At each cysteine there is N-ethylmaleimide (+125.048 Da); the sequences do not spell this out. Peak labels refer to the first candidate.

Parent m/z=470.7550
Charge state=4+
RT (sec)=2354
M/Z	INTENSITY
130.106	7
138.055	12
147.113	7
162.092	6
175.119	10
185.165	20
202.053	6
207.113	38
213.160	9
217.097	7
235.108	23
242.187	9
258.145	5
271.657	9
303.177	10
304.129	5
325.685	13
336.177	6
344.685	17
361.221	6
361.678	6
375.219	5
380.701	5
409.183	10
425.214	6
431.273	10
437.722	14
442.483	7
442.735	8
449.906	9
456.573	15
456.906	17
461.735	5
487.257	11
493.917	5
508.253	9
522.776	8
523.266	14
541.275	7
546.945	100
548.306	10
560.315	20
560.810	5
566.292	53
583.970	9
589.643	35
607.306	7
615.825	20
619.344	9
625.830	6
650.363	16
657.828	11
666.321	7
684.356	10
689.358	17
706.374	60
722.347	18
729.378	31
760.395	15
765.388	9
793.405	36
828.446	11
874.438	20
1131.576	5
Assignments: y1 at 175.119 | y2 at 303.177 | y3 at 431.273 | y4 at 560.315 | y5 at 689.358 | y6 at 760.395 | y6²⁺ at 380.701 | y7 at 874.438 | y7²⁺ at 437.722 | y8²⁺ at 487.257 | y9²⁺ at 522.776 | y10 at 1131.576 | y10²⁺ at 566.292 | y11²⁺ at 615.825 | y12²⁺ at 684.356 | y12³⁺ at 456.573 | y14³⁺ at 523.266 | y15³⁺ at 546.945 | y16³⁺ at 589.643 | y16⁴⁺ at 442.483 | b2 at 242.187 | b6 at 650.363 | b6²⁺ at 325.685 | b7²⁺ at 375.219 | b11²⁺ at 560.810 | y4-H2O²⁺ at 271.657 | y5-H2O²⁺ at 336.177 | internal-EK at 258.145 | internal-AAEH at 409.183 | y16⁴⁺ iso1 at 442.735 | y12³⁺ iso1 at 456.906
Putative peptide: LKAAEHVSAVNAEEKQR
Certainty: 0.99
Modified residues: none | Formula: C79H134N26O27 | Precursor mass error: -0.1 ppm | Explained intensity: 54% | Bond coverage: 15 of 16 | Organism: Drosophila melanogaster | Residues whose order the peaks leave open: A4-E5

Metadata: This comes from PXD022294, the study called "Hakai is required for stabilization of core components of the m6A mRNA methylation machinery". Sample from Drosophila melanogaster. The sample: strain: S2R+; material: cells; genotype: control knockdown (lacZ dsRNA). Proteins were cut into peptides with trypsin. How were the spectra acquired? On Q Exactive Plus, using HCD.